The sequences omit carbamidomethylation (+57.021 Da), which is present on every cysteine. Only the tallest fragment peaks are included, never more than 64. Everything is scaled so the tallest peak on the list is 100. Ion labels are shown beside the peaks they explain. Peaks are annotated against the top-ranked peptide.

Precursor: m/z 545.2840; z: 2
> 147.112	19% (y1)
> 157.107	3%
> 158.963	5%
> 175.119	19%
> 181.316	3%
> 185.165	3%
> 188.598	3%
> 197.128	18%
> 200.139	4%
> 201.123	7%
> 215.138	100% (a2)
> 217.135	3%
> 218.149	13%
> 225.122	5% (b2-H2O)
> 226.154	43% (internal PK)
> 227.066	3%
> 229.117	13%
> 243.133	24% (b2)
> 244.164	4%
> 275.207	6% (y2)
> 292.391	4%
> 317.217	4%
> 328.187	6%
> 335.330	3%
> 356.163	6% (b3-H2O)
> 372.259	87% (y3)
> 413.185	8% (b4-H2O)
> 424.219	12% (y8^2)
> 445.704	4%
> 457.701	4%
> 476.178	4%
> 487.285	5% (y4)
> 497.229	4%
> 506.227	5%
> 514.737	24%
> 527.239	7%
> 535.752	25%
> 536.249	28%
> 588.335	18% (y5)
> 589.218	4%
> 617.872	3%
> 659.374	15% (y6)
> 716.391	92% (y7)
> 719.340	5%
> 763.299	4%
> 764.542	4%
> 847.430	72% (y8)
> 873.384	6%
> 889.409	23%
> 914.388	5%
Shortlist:
#1 EIMGATDPKK: very high, 99%
Mods: none
Formula: C46H80N12O16S
Precursor error: -0.1 ppm
Explained intensity: 65%
Backbone bonds with an ion: 8 of 9
Protein: Nucleoside diphosphate kinase (ndk, Q6MGU4)
Location: 88-97
Organism: Bdellovibrio bacteriovorus
Precursor neutral mass: 1088.553 Da

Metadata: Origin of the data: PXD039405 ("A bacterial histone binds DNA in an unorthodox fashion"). Sample details: organism: Bdellovibrio bacteriovorus; material: cells; extract: whole cell extract; method: Q Exactive, HCD, 120 min gradient. The proteins had been digested by trypsin. Fragmented by HCD.